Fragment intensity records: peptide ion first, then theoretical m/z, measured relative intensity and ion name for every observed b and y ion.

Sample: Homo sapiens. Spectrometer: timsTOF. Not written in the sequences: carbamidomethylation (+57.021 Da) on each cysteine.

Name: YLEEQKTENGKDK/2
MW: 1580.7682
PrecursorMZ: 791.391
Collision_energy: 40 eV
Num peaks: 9
262.140 289 y(2)
447.256 96 y(4)
535.240 394 b(4)
690.342 390 y(6)
791.389 999 y(7)
791.393 779 b(6)
892.441 87 b(7)
1021.484 261 b(8)
1135.527 339 b(9)

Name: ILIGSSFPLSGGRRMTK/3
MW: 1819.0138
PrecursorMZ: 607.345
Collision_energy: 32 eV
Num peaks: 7
227.175 321 b(2)
379.201 474 y(3)
503.285 494 y(9) 2+
721.417 265 b(14) 2+
740.888 999 y(14) 2+
797.430 897 y(15) 2+
853.972 280 y(16) 2+

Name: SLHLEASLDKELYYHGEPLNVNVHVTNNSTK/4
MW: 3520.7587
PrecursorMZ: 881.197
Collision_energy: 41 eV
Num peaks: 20
335.193 647 y(3)
338.182 904 b(3)
451.266 400 b(4)
500.265 999 y(9) 2+
557.286 438 y(10) 2+
563.278 352 y(5)
580.309 533 b(5)
664.326 599 y(6)
763.394 542 y(7)
768.910 894 y(14) 2+
831.922 942 b(14) 2+
833.431 885 y(15) 2+
861.942 514 y(16) 2+
900.452 552 b(15) 2+
900.453 590 y(8)
930.472 657 y(17) 2+
999.522 599 y(9)
1012.003 552 y(18) 2+
1262.129 742 b(22) 2+
1662.837 190 b(14)